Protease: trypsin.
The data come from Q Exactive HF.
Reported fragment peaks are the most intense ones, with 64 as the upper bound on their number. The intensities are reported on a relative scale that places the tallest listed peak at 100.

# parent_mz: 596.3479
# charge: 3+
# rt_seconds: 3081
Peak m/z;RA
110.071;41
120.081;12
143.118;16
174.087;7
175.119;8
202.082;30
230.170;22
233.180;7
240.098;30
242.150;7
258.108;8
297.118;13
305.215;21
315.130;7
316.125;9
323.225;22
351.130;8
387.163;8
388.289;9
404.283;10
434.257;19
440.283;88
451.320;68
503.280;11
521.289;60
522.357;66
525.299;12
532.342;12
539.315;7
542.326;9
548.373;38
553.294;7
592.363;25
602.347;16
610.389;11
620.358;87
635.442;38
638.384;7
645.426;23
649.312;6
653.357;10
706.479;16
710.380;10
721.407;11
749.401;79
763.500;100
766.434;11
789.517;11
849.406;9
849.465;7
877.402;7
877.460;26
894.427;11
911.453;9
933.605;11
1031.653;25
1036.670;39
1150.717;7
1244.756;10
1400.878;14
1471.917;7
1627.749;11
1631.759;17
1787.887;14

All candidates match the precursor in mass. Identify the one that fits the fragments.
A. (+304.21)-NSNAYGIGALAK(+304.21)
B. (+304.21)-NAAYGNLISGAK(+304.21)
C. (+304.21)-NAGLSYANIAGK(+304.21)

Final answer: A, (+304.21)-NSNAYGIGALAK(+304.21).

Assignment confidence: 99%
Annotated peaks: int(IGA) = 242.150 | tag ion = 305.215 | y1 = 451.320 | y2 = 522.357 | y3 = 635.442 | y4 = 706.479 | y5 = 763.500 | b6-NH3 = 894.427 | b6 = 911.453 | y7 = 933.605